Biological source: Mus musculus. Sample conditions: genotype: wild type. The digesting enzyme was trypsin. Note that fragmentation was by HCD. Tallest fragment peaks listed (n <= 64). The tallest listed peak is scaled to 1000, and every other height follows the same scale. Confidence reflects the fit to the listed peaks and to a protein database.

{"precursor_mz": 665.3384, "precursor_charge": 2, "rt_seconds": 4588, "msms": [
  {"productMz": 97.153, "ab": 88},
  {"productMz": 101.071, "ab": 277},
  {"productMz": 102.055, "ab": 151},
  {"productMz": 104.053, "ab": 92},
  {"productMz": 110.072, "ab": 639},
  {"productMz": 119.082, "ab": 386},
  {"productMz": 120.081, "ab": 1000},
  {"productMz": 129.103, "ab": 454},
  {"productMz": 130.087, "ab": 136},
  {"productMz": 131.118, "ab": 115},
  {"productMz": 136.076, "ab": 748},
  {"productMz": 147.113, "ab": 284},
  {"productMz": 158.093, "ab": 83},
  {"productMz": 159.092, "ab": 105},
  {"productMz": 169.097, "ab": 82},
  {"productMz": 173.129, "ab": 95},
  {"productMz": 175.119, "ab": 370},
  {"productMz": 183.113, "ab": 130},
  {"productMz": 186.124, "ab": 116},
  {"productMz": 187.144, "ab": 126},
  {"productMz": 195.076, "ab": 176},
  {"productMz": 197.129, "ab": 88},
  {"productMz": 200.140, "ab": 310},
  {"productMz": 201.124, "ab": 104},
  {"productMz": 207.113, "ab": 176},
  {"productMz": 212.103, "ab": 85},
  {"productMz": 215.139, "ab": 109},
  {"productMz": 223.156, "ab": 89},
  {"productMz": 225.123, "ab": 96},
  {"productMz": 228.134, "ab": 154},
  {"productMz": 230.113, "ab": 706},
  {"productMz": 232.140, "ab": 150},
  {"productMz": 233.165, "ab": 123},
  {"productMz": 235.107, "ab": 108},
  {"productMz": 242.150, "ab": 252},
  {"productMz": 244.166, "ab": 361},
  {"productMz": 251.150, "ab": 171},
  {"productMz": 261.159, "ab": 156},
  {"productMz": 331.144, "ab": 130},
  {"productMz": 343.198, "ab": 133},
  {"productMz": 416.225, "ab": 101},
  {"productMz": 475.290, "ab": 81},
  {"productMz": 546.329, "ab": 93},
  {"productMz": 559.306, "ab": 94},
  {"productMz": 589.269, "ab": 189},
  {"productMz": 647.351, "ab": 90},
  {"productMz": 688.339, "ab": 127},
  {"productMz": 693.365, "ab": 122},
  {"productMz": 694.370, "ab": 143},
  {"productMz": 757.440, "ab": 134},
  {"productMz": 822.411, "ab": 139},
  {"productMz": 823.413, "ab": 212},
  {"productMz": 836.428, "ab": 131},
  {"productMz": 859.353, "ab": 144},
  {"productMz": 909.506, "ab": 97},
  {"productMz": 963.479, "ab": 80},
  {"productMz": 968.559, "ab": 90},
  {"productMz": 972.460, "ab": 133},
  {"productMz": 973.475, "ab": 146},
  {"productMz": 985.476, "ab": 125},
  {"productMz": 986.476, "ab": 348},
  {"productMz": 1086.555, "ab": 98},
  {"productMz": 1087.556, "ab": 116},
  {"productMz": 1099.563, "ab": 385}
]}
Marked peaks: 102.055 = imm E; 120.081 = imm F; 129.103 = y_1-H2O; 130.087 = y_1-NH3; 136.076 = imm Y; 147.113 = y_1; 207.113 = a_2; 235.107 = b_2; 242.150 = int. GAL; 475.290 = y_5; 546.329 = y_6; 909.506 = y_9
Top candidate: FSGESYLASGALK [90%]
PTMs: none
Molecular formula: C60H92N14O20
Theoretical neutral mass: 1328.6612 Da
Mass error: +0.8 ppm
Intensity explained: 28%
Cleavages seen: 5 of 12
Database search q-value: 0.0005
Observed mass: 1328.662 Da
Stretches of unproven order: F1-S2, G3-E4, S5-L7, S9-L12
Looks chimeric with: TQLYEYLQNR (2+), giving 175.119 = y_1; 230.113 = b_2; 343.198 = b_3; 693.365 = y_5; 822.411 = y_6; 985.476 = y_7